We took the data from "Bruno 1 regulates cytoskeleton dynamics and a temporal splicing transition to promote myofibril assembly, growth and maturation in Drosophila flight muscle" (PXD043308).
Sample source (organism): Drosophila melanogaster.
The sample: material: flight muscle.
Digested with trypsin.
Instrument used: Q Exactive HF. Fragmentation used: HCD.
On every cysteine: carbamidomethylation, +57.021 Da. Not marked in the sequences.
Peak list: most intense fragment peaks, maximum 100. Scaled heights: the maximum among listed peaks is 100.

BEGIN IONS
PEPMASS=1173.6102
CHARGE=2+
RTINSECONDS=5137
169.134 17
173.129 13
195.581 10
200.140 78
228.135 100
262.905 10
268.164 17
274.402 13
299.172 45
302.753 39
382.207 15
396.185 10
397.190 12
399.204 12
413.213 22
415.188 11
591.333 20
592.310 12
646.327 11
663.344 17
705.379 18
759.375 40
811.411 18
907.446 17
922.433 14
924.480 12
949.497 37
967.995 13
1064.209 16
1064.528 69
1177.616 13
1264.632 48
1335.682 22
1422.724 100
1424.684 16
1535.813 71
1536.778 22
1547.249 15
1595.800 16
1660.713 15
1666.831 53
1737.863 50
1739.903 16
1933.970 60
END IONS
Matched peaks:
591.33  y5
705.38  y6 +N
949.50  y8 +ML
1064.53  y9 +D
1177.62  y10 +I
1264.63  y11 +S
1335.68  y12 +A
1422.72  y13 +S
1535.81  y14 +I
1666.83  y15 +M
1737.86  y16 +A
1933.97  y18 +PV
228.14  b2 +NI
299.17  b3 +A
413.21  b4 +N
811.41  b8
924.48  b9 +I
396.19  b4-NH3
592.31  b6-NH3
663.34  b7-NH3
200.14  a2
268.16  int. PVA
382.21  int. ANPV
399.20  int. PVAM
Likeliest peptide: NIANPVAMISASIDMLNHLGHK
Conf.: 0.99
Modified residues: none | Theoretical neutral mass: 2345.1984 Da | Share of listed intensity explained: 73% | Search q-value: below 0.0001 | Protein's organism: Drosophila melanogaster | Neutral mass: 2345.206 Da | Residues the ladder does not order: N1-I2, P5-V6, M15-L16, H18-K22